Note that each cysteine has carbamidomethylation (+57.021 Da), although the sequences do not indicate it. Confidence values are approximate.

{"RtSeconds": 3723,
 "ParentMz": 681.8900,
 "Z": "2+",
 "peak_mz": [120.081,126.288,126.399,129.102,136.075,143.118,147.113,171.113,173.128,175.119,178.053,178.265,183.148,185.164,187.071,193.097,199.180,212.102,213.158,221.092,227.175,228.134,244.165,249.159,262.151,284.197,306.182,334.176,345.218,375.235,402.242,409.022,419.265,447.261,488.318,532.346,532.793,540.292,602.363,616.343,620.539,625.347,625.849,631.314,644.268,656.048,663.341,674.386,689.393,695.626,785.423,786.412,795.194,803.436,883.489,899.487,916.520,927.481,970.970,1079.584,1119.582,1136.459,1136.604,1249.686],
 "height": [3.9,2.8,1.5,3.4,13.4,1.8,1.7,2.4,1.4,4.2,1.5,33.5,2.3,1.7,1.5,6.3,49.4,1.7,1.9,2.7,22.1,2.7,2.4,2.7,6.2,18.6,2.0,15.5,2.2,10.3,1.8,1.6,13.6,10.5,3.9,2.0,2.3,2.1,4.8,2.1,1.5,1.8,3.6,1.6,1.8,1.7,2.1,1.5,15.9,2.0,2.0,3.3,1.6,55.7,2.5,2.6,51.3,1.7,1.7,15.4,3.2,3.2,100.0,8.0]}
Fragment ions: 175.119 is y1, 262.151 is y2, 375.235 is y3, 488.318 is y4, 602.363 is y5, 689.393 is y6, 803.436 is y7, 916.520 is y8, 1079.584 is y9, 540.292 is y9²⁺, 1136.604 is y10, 1249.686 is y11, 625.347 is y11²⁺, 227.175 is b2, 284.197 is b3, 447.261 is b4, 674.386 is b6, 785.423 is y7-H2O, 786.412 is y7-NH3, 899.487 is y8-NH3, 1119.582 is y10-NH3, 616.343 is y11-H2O²⁺, 199.180 is a2, 419.265 is a4, 143.118 is int LG-CO, 171.113 is int LG, 193.097 is int GY-CO, 221.092 is int GY, 228.134 is int LN, 334.176 is int LGY, 136.075 is Y immonium
Top candidate: ILGYLNSNILSR (prob. 99%)
Elemental formula: C61H103N17O18
Error: -0.9 ppm
Bond coverage: 11 of 11
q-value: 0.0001
Neutral mass: 1361.765 Da

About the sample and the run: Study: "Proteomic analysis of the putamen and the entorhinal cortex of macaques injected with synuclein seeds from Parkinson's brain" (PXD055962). Conditions of this sample: organism: Papio (baboon). Protease: trypsin. Fragmentation by HCD; spectra measured on Orbitrap Fusion Lumos.